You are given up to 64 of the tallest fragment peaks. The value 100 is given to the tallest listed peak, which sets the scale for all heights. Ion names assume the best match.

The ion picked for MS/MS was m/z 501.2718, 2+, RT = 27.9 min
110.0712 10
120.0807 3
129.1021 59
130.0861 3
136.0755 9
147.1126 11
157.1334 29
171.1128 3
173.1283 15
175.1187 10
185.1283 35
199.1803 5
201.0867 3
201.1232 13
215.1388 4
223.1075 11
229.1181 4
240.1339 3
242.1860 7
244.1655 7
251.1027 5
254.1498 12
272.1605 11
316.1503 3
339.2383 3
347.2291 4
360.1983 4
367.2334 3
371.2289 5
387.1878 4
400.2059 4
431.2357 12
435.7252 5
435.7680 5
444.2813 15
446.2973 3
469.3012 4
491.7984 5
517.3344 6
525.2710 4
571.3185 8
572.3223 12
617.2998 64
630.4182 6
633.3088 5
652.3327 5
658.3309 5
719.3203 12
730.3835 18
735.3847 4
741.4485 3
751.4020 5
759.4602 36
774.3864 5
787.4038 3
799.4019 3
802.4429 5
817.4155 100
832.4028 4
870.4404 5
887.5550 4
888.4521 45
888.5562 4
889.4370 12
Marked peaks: 175.1187 [y1 +R] | 360.1983 [y3 +NA] | 431.2357 [y4 +A] | 617.2998 [y6 +DA] | 730.3835 [y7 +L] | 817.4155 [y8 +S] | 888.4521 [y9 +A] | 185.1283 [b2 +IA] | 272.1605 [b3 +S] | 799.4019 [y8-18] | 400.2059 [y8-18^2] | 870.4404 [y9-18] | 435.7252 [y9-18^2] | 254.1498 [b3-18] | 367.2334 [b4-18] | 157.1334 [a2] | 244.1655 [a3] | 173.1283 [SL-28 internal] | 201.1232 [SL internal] | 229.1181 [LD internal] | 316.1503 [SLD internal] | 387.1878 [ASLD internal]
Potential peptides:
* IASLDAANAR 99%
Precursor mass error: -1.1 ppm
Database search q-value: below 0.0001
Protein match: Disabled homolog 2-interacting protein (DAB2IP, Q5VWQ8)
Position in protein: 1138-1147
Stretches of unproven order: D5-A6, N8-A9

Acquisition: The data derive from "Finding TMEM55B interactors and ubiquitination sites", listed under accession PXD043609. The sample under study is from Homo sapiens. Experimental condition: strain: U2OS; material: cells; genotype: overexpression of TMEM55B-GFP; extract: GFP immunoprecipitation, gel bands. Proteolysis: trypsin. The instrument in this experiment was Orbitrap Fusion Lumos; ions were fragmented by HCD.